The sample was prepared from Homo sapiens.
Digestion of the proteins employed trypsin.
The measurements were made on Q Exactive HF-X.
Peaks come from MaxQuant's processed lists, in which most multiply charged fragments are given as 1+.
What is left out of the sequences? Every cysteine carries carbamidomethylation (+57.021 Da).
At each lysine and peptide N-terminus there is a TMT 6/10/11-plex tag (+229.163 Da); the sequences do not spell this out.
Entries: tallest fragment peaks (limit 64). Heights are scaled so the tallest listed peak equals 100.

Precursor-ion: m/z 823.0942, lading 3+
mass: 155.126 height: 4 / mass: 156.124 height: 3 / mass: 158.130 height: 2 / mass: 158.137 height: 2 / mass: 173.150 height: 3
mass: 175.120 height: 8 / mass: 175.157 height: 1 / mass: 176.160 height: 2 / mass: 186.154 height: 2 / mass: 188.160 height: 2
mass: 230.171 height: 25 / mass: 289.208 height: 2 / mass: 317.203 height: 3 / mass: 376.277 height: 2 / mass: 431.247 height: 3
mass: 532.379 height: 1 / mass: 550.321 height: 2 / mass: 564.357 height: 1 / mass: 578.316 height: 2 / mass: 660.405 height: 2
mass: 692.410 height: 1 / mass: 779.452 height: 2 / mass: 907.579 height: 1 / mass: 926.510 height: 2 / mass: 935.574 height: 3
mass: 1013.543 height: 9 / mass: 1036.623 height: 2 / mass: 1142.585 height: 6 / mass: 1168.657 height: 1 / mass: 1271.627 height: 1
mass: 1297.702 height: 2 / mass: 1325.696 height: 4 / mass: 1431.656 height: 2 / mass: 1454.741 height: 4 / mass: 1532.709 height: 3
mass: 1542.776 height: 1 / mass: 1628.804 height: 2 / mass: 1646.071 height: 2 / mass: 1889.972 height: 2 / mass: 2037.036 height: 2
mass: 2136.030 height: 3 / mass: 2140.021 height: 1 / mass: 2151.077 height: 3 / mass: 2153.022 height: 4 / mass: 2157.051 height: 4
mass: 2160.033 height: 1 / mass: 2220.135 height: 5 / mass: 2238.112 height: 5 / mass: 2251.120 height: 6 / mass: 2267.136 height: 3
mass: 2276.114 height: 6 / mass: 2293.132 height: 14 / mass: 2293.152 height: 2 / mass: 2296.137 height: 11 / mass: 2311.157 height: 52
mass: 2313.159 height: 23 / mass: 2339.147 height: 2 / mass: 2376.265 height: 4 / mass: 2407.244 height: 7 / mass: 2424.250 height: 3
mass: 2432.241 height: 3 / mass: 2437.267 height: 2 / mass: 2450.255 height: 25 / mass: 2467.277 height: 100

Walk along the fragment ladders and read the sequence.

The precursor m/z of 823.0942 at charge 3+ translates to a neutral mass of 2466.261 Da.

The y series goes from the C-terminus, and its starting value is water plus a proton (19.018):
y1 175.120: +156.102 = R
y2 532.379: +357.259 = K(+229.16)
y3 692.410: +160.031 = C(+57.02)
y5 926.510: +234.100 = maybe A + Y, or F + S, or H + P; order not shown
y6 1013.543: +87.033 = S
y7 1142.585: +129.042 = E
y8 1271.627: +129.042 = E
y9 1431.656: +160.029 = C(+57.02)
y10 1532.709: +101.053 = T
y11 1889.972: +357.263 = K(+229.16)
y12 2037.036: +147.064 = F
y13 2151.077: +114.041 = N
Difference between MH+ and the last y ion: 316.19 = S with the terminal +229.16

Starting from a proton (1.007), the b series reads from the N-terminus:
b1 317.203: +316.196 = S with the terminal +229.16
b2 431.247: +114.044 = N
b3 578.316: +147.069 = F
b4 935.574: +357.258 = K(+229.16)
b5 1036.623: +101.049 = T
b7 1325.696: +289.073 = maybe C(+57.02) + E; order not shown
b8 1454.741: +129.045 = E
b10 1628.804: +174.063 = a gap consistent with S + S
b? 2293.152: +664.348 = a gap, not read here
Interval from the last b ion to the full peptide (MH+ less H2O): 156.11 = R

From b 1628.804, y 926.510 and the neutral mass: 87.04 = S
From b 1628.804, y 692.410 and the neutral mass: 147.06 = F

SNFKTCEESSFCKR matches; calculated mass 2466.260 Da.

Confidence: firm
Matched peaks: 175.120 is y1; 532.379 is y2; 692.410 is y3; 926.510 is y5; 1013.543 is y6; 1142.585 is y7; 1271.627 is y8; 1431.656 is y9; 1532.709 is y10; 1889.972 is y11; 2037.036 is y12; 2151.077 is y13; 317.203 is b1; 431.247 is b2; 578.316 is b3; 935.574 is b4; 1036.623 is b5; 1325.696 is b7; 1454.741 is b8; 1628.804 is b10; 2293.152 is b13; 289.208 is a1; 550.321 is a3; 907.579 is a4; 1297.702 is a7; 2467.277 is precursor; 230.171 is whole tag